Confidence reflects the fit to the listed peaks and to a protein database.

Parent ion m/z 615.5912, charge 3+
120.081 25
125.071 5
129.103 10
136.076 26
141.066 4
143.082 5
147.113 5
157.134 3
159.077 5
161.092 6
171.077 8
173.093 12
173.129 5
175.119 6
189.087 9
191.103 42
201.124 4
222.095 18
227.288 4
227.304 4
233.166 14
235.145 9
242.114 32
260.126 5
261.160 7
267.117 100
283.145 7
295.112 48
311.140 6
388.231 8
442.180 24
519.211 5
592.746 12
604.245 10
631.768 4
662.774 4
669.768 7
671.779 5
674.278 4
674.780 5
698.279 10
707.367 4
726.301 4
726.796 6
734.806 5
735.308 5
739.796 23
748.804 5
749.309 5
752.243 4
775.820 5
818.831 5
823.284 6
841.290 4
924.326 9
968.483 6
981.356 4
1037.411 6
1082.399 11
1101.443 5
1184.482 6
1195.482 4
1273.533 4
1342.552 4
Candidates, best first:
1. MYFLTAHHC(+45.99)GMGTASTA, probability 0.99
PTMs: methylthio (MMTS) blocking on C9 | Formula: C78H117N21O23S4 | Precursor error: +0.2 ppm | Cleavages seen: 8 of 16 | Source protein: Protease 1 (P15636) | Residues: 255-271 | Taxon: Achromobacter lyticus | Measured neutral mass: 1843.752 Da | Termini: one end was not made by the enzyme
Fragment ions:
| m/z | ion |
|---|---|
| 120.081 | imm F |
| 136.076 | imm Y |
| 141.066 | int. GT-H2O |
| 159.077 | int. GT |
| 161.092 | int. ST-CO |
| 171.077 | int. ST-H2O |
| 173.093 | y2-H2O |
| 189.087 | int. ST |
| 191.103 | y2 |
| 233.166 | int. FL-CO |
| 260.126 | y3-H2O |
| 261.160 | int. FL |
| 267.117 | a2 |
| 283.145 | int. YF-CO |
| 295.112 | b2 |
| 311.140 | int. YF |
| 442.180 | b3 |
| 604.245 | b10(2+) |
| 669.768 | b11(2+) |
| 698.279 | b12(2+) |
| 739.796 | b13-H2O(2+) |
| 748.804 | b13(2+) |
| 749.309 | b13(2+) iso1 |
| 818.831 | b15-H2O(2+) |
| 981.356 | y10 |

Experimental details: The sample comes from Arabidopsis thaliana. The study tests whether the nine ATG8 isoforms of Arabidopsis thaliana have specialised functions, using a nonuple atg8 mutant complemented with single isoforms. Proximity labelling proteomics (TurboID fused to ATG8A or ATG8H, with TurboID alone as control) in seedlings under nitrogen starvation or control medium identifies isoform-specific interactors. Sample details: strain: Col-0; material: seedlings, 7-day-old; extract: streptavidin pull-down of biotinylated proteins, on-bead trypsin digest. The digesting enzyme was trypsin. Data were collected with HCD fragmentation on Orbitrap Exploris 480.